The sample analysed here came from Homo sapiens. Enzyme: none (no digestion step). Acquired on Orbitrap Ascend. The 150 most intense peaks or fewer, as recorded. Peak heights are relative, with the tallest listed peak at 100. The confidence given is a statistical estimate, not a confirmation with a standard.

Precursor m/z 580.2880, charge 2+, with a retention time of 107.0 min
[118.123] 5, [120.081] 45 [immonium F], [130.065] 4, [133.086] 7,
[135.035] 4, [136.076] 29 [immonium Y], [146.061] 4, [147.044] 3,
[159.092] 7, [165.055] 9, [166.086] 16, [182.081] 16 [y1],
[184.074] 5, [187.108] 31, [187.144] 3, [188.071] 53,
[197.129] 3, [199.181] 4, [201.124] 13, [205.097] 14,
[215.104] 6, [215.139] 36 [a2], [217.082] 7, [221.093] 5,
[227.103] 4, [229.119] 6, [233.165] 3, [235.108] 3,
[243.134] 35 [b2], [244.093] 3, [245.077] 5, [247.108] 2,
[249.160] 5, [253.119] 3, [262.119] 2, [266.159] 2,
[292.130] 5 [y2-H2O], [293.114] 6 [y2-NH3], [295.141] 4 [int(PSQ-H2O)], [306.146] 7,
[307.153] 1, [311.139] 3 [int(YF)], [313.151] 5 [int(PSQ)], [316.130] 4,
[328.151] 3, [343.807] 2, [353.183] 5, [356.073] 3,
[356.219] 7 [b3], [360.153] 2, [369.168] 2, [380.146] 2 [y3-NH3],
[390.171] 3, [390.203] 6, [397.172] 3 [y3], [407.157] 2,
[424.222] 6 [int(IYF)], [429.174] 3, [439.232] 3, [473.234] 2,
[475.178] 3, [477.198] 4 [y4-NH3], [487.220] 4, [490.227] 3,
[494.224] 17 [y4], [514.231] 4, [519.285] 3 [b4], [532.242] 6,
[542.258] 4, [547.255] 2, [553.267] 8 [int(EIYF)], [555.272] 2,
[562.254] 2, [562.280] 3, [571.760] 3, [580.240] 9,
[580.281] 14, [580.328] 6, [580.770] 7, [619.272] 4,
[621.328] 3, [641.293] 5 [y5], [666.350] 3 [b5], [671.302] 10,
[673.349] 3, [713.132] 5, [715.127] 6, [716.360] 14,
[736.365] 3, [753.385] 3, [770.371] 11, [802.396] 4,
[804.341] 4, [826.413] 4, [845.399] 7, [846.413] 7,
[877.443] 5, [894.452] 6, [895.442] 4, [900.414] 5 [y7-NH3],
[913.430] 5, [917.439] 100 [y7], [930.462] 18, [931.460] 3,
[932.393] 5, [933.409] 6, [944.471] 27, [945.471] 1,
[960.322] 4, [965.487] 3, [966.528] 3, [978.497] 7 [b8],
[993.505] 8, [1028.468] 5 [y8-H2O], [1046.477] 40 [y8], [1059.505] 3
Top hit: LEIYFPSQY, 99%
Protein: Hydroxymethylglutaryl-CoA synthase, cytoplasmic (HMGCS1, Q01581); Organism: Homo sapiens; Residues whose order the peaks leave open: S7-Q8